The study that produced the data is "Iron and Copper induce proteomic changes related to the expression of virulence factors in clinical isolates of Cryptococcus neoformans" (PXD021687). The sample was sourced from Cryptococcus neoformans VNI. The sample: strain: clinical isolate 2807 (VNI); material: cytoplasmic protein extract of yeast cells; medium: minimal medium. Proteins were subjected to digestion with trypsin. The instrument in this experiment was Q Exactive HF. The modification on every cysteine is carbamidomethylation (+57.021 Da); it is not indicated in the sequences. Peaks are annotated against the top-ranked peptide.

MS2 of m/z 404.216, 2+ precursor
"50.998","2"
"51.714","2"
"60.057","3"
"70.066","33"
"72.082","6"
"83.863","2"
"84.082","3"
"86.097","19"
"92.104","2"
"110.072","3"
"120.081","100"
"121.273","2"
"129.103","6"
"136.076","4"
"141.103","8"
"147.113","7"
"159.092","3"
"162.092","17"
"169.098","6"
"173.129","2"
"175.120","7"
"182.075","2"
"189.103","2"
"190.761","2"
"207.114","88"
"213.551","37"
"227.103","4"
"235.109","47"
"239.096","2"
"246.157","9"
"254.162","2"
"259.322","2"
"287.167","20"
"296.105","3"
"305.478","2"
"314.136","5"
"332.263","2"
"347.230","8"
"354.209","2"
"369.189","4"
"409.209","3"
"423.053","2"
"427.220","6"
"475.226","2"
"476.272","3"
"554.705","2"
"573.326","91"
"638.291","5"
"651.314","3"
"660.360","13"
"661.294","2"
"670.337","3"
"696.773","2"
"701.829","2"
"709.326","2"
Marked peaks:
147.113 → y1+ +K
347.230 → y3+ +SI
476.272 → y4+ +E
573.326 → y5+ +P
287.167 → y5++
660.360 → y6+ +S
235.109 → b2+ +FS
129.103 → y1-H2O+
207.114 → a2+
227.103 → internal-PE
314.136 → internal-SPE
427.220 → internal-PESI
70.066 → immonium P
84.082 → immonium K-NH3
86.097 → immonium L/I
120.081 → immonium F
Possible sequences: {"FSPESIK": "95%"}
Molecular formula: C37H58N8O12 | Calculated monoisotopic mass: 806.4174 Da | Bonds covered: 5 of 6 | Taxon: Cryptococcus neoformans | Precursor neutral mass: 806.417 Da | Stretches of unproven order: S5-I6